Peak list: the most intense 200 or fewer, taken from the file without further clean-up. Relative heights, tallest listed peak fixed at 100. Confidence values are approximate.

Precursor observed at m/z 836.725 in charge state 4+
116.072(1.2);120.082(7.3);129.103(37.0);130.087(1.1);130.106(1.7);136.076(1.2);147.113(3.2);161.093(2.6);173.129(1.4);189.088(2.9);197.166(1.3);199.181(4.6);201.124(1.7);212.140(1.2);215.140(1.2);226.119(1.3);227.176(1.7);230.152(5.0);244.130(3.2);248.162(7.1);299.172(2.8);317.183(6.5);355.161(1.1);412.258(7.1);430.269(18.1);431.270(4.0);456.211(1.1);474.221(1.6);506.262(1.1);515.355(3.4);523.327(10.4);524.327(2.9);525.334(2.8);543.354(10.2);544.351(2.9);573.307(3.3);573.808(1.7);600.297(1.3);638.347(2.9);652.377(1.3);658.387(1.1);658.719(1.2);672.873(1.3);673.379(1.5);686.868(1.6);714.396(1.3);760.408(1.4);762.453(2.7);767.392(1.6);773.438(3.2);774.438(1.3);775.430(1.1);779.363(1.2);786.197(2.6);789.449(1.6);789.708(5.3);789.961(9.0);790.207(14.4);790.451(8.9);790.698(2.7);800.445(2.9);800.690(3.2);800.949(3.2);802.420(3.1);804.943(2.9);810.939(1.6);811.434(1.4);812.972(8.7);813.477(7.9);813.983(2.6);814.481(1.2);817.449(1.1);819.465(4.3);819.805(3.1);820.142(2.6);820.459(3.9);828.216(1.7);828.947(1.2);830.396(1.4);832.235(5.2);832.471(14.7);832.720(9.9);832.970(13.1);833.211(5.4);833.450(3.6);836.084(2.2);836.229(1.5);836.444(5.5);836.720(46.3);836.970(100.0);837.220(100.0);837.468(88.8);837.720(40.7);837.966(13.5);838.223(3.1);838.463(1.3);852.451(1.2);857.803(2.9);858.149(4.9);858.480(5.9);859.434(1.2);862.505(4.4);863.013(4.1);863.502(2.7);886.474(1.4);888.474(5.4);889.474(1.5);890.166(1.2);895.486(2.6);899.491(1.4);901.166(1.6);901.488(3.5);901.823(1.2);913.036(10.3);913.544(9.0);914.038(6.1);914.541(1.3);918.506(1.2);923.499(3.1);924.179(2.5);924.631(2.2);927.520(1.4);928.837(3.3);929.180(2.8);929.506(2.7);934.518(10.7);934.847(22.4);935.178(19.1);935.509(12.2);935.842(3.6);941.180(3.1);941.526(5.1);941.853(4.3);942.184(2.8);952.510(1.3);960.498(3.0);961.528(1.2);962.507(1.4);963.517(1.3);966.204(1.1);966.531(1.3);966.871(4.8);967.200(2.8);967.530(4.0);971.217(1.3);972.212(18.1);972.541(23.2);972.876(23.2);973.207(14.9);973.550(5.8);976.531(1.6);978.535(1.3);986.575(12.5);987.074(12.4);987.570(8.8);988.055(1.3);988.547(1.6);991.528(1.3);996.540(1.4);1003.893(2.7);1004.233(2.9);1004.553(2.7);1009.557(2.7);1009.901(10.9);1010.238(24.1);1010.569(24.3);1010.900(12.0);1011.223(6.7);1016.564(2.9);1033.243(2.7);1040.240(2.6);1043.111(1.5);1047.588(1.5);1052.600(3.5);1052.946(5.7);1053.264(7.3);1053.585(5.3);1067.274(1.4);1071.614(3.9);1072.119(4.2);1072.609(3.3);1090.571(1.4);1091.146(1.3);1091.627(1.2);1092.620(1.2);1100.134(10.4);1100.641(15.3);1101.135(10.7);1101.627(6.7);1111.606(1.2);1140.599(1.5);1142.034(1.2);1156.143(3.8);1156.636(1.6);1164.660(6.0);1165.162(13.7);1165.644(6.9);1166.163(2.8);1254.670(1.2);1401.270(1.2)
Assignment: STKLITEDKEGGLFTVTLFRKVIEDFKTK, very strong, 99%
Elemental formula: C153H251N37O46; Explained intensity: 74%; Backbone bonds with an ion: 20 of 28; Source protein: V-type proton ATPase subunit C 2 (ATP6V1C2, Q8NEY4); Position in protein: 211-239; Species: Homo sapiens
Fragment matches: y2-NH3²⁺ = 116.072; Imm-F = 120.082; y1-H2O = 129.103; y1-NH3 = 130.087; y1-H2O isotope = 130.106; y1 = 147.113; a2 = 161.093; internal-TV-CO = 173.129; b2 = 189.088; internal-LI-CO = 199.181; internal-TV = 201.124; internal-IT = 215.140; internal-LI = 227.176; y2-H2O = 230.152; internal-DK = 244.130; y2 = 248.162; b3-H2O = 299.172; b3 = 317.183; b4-H2O = 412.258; b4 = 430.269; b4 isotope = 431.270; internal-TEDK = 474.221; a5 = 515.355; y4 = 523.327; y4 isotope = 524.327; b5 = 543.354; b10²⁺ = 573.307; b10²⁺ isotope = 573.808; y5 = 638.347; b13²⁺ = 686.868; b14²⁺ = 760.408; y12²⁺ = 762.453; y6 = 767.392; b7 = 773.438; b7 isotope = 774.438; b15-NH3²⁺ = 802.420; b15²⁺ = 810.939; b15²⁺ isotope = 811.434; y13²⁺ = 812.972; y13²⁺ isotope = 813.477; y13²⁺ 2nd isotope = 813.983; y13²⁺ 3rd isotope = 814.481; y21³⁺ = 819.465; y21³⁺ isotope = 819.805; y21³⁺ 2nd isotope = 820.142; parent-NH3⁴⁺ = 832.471; parent-NH3⁴⁺ isotope = 832.720; parent-NH3⁴⁺ 2nd isotope = 832.970; parent⁴⁺ = 836.720; parent⁴⁺ isotope = 836.970; parent⁴⁺ 2nd isotope = 837.220; parent⁴⁺ 3rd isotope = 837.468; y22³⁺ = 857.803; y14²⁺ = 862.505; y14²⁺ isotope = 863.013; b8 = 888.474; b8 isotope = 889.474; y15²⁺ = 913.036; y15²⁺ isotope = 913.544; y15²⁺ 2nd isotope = 914.038; y15²⁺ 3rd isotope = 914.541; y24³⁺ = 934.518; y24³⁺ isotope = 934.847; y24³⁺ 2nd isotope = 935.178; y24³⁺ 3rd isotope = 935.509; b25³⁺ = 941.180; y8-H2O = 961.528; y8-NH3 = 962.507; y8-NH3 isotope = 963.517; y25³⁺ = 972.212; y25³⁺ isotope = 972.541; y25³⁺ 2nd isotope = 972.876; y25³⁺ 3rd isotope = 973.207; y16²⁺ = 986.575; y16²⁺ isotope = 987.074; y16²⁺ 2nd isotope = 987.570; y26³⁺ = 1009.901; y26³⁺ isotope = 1010.238; y26³⁺ 2nd isotope = 1010.569; y26³⁺ 3rd isotope = 1010.900; b9 = 1016.564; y17²⁺ = 1043.111; y27³⁺ = 1052.600; y18²⁺ = 1071.614; y18²⁺ isotope = 1072.119; y19-H2O²⁺ = 1091.146; y19-NH3²⁺ = 1091.627; y19²⁺ = 1100.134; y19²⁺ isotope = 1100.641; y19²⁺ 2nd isotope = 1101.135; y19²⁺ 3rd isotope = 1101.627; y20-NH3²⁺ = 1156.143; y20-NH3²⁺ isotope = 1156.636; y20²⁺ = 1164.660; y20²⁺ isotope = 1165.162; y24²⁺ = 1401.270

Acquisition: The sample comes from Homo sapiens. The peptides result from digestion with trypsin. Frag. method: HCD.